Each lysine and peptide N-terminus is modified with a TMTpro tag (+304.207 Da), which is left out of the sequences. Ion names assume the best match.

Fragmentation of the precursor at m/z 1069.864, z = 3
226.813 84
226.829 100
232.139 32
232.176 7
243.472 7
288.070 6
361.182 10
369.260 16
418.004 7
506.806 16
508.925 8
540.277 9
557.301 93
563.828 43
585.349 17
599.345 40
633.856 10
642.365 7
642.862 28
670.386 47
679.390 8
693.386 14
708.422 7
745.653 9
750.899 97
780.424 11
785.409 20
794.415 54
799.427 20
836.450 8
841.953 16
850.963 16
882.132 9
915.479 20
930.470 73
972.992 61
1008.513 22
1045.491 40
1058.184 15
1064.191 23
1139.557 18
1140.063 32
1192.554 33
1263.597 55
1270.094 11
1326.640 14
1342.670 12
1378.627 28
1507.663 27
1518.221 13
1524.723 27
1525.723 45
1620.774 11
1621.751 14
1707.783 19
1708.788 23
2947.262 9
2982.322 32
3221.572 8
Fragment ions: 232.14 y2 +GR | 361.18 y3 +E | 557.30 y5 +PV | 670.39 y6 +L | 799.43 y7 +E | 930.47 y8 +M | 1045.49 y9 +D | 1192.55 y10 +F | 1263.60 y11 +A | 1378.63 y12 +D | 1507.66 y13 +E | 1707.78 y15 +SL | 369.26 b1^2+ +K | 506.81 b4^2+ +GSM | 563.83 b5^2+ +N | 599.35 b6^2+ +A | 642.86 b7^2+ +S | 693.39 b8^2+ +T | 750.90 b9^2+ +D | 794.42 b10^2+ +S | 850.96 b11^2+ +L | 915.48 b12^2+ +E | 972.99 b13^2+ +D | 1008.51 b14^2+ +A | 1139.56 b16^2+ +FD | 540.28 y5-17 | 633.86 b7-18^2+ | 785.41 b10-18^2+ | 841.95 b11-18^2+ | 1064.19 prec-17^3+ | 1140.06 b16^2+ 13C | 1708.79 y15 13C
Plausible peptides:
#1 KGSMNASTDSLEDAFDMELPVEGR (prob. 99%)
Modifications: only the fixed ones | Elemental formula: C123[13C]14H221N31[15N]4O48S2 | Explained intensity: 68% | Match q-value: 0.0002 | Source protein: 30S ribosomal protein S1 (B9G79_12765, A0A1Z3NA98) | Position in protein: 102-125 | Protein's organism: Bdellovibrio bacteriovorus | Order not shown by the fragments: G2-M4, P20-V21, G23-R24

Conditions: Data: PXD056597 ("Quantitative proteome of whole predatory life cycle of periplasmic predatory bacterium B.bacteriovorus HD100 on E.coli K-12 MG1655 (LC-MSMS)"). Species sampled: Bdellovibrio bacteriovorus HD100. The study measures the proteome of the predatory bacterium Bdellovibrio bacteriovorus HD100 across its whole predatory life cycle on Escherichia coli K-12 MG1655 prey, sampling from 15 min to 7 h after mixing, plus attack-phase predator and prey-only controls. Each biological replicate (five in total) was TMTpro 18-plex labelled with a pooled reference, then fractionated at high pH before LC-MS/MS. The sample: strain: HD100 and K-12 MG1655; material: cell pellet; genotype: wild type; medium: Ca/HEPES buffer. The sample was digested using trypsin. Instrument used: Orbitrap Fusion Lumos.